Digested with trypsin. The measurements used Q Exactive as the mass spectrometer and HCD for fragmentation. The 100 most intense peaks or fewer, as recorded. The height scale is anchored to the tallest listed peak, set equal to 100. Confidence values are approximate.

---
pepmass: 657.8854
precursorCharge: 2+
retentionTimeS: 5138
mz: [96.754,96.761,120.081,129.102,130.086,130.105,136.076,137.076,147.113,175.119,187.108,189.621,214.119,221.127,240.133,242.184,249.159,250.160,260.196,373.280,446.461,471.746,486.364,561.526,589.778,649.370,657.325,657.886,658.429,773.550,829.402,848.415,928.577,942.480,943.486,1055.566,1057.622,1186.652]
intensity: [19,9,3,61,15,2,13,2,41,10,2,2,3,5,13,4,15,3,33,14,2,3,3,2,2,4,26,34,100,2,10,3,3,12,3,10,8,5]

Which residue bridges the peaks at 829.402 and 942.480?
The gap is 113.078, which matches leucine or isoleucine (L/I), residue mass 113.084.

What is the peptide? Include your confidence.
KEEQSQVIILK
Reliability: 99%
Other possibilities: nothing close

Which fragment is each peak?
129.102: y1-H2O; 147.113: y1; 657.886: prec(2+); 260.196: y2; 130.086: y1-NH3; 373.280: y3; 240.133: b2-H2O; 942.480: b8; 829.402: b7; 1055.566: b9; 1057.622: y9; 1186.652: y10; 649.370: prec-NH3(2+); 242.184: y2-H2O; 943.486: b8 M+1; 471.746: b8(2+); 928.577: y8; 486.364: y4; 130.105: y1-H2O M+1

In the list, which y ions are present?
y1, y2, y3, y4, y8, y9 and y10.